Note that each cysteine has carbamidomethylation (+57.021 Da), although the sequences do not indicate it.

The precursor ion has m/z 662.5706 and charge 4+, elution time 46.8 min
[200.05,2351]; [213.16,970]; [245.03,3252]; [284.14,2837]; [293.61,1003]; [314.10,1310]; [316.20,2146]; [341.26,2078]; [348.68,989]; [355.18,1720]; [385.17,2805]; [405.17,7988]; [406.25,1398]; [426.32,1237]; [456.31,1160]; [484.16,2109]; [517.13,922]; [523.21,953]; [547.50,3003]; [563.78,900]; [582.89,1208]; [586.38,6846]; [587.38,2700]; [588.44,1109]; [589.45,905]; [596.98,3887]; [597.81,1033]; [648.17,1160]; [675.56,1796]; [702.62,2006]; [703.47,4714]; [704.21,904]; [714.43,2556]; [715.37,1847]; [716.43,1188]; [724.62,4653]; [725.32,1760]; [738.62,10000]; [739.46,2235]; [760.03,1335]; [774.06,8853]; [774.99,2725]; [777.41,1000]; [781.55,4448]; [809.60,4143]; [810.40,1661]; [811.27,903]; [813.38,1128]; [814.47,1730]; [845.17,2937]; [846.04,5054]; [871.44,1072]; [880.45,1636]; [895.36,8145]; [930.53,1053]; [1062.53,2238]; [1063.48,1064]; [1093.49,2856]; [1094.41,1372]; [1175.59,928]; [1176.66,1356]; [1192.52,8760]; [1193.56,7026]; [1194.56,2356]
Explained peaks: b13^2 = 738.62; b14^2 = 774.06; b10 = 1192.52; y4 = 405.17; b10 iso1 = 1193.56; b15^2 = 809.60; b10^2 = 596.98; b9^2 = 547.50; b16^2 = 845.17; b9 = 1093.49; b17^2 = 880.45; y4 iso1 = 406.25; b9 iso1 = 1094.41; b8 = 930.53; y7 = 704.21; b16^3 = 563.78
First choice: AVEIHHGWYVPDAAAAAPSEAVPM[Oxidation]AA
Est. probability: 0.90
Mods: oxidation on M24
Elemental formula: C119H175N31O36S
Precursor mass error: -0.1 ppm
Explained intensity: 39%
Bond coverage: 10 of 25
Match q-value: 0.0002
Observed mass: 2646.253 Da
Stretches of unproven order: A1-W8, P11-A13, P18-S19, E20-V22, P23-A26

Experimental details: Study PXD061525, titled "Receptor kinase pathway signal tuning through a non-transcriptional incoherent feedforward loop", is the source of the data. The sample was sourced from Arabidopsis thaliana. Experimental condition: treatment: CLE45 peptide; material: roots; dose: 20 nM; time: 3 h treatment; extract: anti-GFP immunoprecipitate, gel lane 15-250 kDa. Proteins were proteolysed with trypsin. Mass spectrometer: Orbitrap Fusion. Fragment masses are of low resolution, good to about 0.5 m/z.